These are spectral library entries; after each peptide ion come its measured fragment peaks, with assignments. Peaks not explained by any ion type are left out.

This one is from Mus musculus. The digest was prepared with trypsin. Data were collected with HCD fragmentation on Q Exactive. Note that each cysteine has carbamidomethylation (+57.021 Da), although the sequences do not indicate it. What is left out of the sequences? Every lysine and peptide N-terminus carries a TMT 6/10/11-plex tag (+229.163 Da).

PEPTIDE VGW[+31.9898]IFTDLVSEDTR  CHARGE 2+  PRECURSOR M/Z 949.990
112.087	4	immonium R-NH3
120.081	7	immonium F
158.093	9	y1-NH3
175.119	19	y1
189.087	3	int(TD-CO)
217.082	4	int(TD)
230.170	61	whole tag
258.156	4	y2-H2O
259.140	8	y2-NH3
276.167	100	y2
301.244	17	a1
329.239	17	b1
386.260	5	b2
391.194	4	y3
576.335	8	a3
604.329	23	b3
607.269	3	y5
689.419	9	a4
717.413	11	b4
819.421	18	y7
836.487	2	a5
864.482	6	b5
1080.557	18	b7
1193.641	4	b8
1292.710	3	b9
1496.690	3	y12-NH3
1497.691	3	y12-NH3 13C
ID confidence: probable, 90%

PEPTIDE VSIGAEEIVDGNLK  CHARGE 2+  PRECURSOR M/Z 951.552
230.170	100	whole tag
301.244	24	a1
329.239	28	b1
376.276	27	y1
388.276	4	a2
398.261	5	b2-H2O
416.271	33	b2
489.360	10	y2
501.360	7	a3
511.345	5	b3-H2O
529.356	10	b3
586.376	15	b4
657.413	8	b5
660.424	35	y4
775.451	8	y5
786.460	13	b6
874.520	8	y6
915.500	15	b7
1028.583	5	b8
1242.679	5	b10
1243.687	6	b10 13C
ID confidence: confident, 99%